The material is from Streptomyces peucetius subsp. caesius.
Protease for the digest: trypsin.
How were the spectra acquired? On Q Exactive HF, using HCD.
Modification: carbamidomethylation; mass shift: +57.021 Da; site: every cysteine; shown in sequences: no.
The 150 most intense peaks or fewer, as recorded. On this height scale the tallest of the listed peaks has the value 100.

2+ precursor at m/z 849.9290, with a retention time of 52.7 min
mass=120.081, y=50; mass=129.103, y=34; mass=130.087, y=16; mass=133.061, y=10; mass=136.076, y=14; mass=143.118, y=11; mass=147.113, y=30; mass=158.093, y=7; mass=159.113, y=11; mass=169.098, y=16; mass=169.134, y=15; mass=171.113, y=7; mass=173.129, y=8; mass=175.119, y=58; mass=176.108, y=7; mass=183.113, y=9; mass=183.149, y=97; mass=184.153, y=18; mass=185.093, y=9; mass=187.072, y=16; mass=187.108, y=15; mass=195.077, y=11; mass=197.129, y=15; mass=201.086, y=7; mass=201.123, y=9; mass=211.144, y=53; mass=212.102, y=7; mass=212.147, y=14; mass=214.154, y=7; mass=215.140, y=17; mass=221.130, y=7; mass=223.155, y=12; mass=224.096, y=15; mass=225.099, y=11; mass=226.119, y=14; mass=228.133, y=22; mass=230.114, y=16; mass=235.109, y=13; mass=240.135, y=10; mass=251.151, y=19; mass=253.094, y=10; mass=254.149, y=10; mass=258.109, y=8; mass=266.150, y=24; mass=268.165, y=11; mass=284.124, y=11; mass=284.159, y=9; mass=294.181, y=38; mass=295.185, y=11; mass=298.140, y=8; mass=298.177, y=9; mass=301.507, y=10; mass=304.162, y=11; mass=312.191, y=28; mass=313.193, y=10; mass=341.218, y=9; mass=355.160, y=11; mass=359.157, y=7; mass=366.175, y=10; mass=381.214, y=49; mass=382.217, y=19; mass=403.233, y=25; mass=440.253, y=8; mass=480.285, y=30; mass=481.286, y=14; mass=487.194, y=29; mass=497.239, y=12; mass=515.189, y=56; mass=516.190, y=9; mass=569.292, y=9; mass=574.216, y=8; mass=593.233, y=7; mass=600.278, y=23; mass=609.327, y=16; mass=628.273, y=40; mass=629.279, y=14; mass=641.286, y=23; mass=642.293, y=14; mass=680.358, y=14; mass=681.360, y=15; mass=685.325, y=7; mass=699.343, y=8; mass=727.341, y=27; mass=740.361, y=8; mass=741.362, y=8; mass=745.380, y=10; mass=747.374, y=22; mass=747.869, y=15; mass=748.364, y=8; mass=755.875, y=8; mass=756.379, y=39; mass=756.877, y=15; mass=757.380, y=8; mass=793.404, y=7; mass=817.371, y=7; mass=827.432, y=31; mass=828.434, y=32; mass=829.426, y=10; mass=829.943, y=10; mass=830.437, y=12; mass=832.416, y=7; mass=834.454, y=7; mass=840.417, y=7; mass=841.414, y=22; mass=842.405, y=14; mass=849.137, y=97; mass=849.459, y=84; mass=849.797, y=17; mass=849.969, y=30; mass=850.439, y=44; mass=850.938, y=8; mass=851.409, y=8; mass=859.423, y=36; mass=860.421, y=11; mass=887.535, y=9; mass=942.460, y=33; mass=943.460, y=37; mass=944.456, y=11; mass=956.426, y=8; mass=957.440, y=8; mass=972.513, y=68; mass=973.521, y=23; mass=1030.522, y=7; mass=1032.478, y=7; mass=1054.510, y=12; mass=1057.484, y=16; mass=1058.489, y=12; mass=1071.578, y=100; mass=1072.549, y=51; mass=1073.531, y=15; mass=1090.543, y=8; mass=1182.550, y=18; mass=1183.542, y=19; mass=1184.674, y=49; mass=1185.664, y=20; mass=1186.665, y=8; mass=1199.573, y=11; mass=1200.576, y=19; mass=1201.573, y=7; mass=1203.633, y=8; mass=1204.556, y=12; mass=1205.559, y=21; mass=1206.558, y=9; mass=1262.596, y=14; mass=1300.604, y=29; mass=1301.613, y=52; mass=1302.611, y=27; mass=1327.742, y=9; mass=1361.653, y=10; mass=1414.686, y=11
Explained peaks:
- 120.081: immonium F
- 158.093: y1-NH3
- 175.119: y1
- 235.109: a2
- 304.162: y2
- 366.175: int. DHL
- 403.233: y3
- 487.194: a4
- 515.189: b4
- 516.190: b4 iso1
- 600.278: a5
- 628.273: b5
- 629.279: b5 iso1
- 699.343: a6
- 727.341: b6
- 745.380: y6
- 841.414: precursor-NH3(2+)
- 842.405: y7-NH3
- 859.423: y7
- 860.421: y7 iso1
- 972.513: y8
- 973.521: y8 iso1
- 1071.578: y9
- 1184.674: y10
Assignment: DFDHLVLNVQDVER
P(correct): 99%
Competing matches: none
Modified residues: none
Formula: C74H115N21O25
Theoretical neutral mass: 1697.8373 Da
Precursor mass error: +3.6 ppm
Matched intensity: 25%
Bond coverage: 8 of 13
Protein: VOC family protein (OGH68_34795, A0ABY6IGI6)
Protein positions: 5-18
Protein's organism: Streptomyces peucetius
Residues whose order the peaks leave open: D1-H4, V9-D11